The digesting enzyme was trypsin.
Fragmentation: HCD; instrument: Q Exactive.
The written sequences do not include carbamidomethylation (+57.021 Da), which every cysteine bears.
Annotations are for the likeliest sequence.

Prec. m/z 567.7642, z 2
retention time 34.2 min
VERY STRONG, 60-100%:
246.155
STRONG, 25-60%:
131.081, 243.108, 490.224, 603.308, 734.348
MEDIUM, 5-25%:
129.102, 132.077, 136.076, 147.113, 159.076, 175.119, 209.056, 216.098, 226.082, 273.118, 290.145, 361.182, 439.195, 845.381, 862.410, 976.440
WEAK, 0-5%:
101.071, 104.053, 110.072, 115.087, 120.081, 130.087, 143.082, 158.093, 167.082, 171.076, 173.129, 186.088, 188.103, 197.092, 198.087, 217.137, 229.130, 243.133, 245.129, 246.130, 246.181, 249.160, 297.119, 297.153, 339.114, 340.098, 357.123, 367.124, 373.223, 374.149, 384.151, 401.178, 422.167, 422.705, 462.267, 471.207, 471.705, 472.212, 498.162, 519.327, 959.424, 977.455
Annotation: 175.12: y1 +R, 246.16: y2 +A, 361.18: y3 +D, 490.22: y4 +E, 603.31: y5 +I, 734.35: y6 +M, 862.41: y7 +Q, 159.08: b2 +SA, 273.12: b3 +N, 401.18: b4 +Q, 158.09: y1-NH3, 229.13: y2-NH3, 472.21: y4-H2O, 845.38: y7-NH3, 422.71: y7-H2O++, 959.42: y8-NH3, 384.15: b4-NH3, 131.08: a2, 186.09: internal AN, 217.14: internal MI-CO, 243.11: internal NQ, 243.13: internal IE, 245.13: internal MI, 374.15: internal NQM, 101.07: immonium Q, 104.05: immonium M
Suggested sequence: SANQMIEDAR
Chance of being right: 99%
Chemical formula: C44H75N15O18S; Monoisotopic mass: 1133.5135 Da; Precursor mass error: +0.3 ppm; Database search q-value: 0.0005; Measured neutral mass: 1133.514 Da; Stretches of unproven order: S1-A2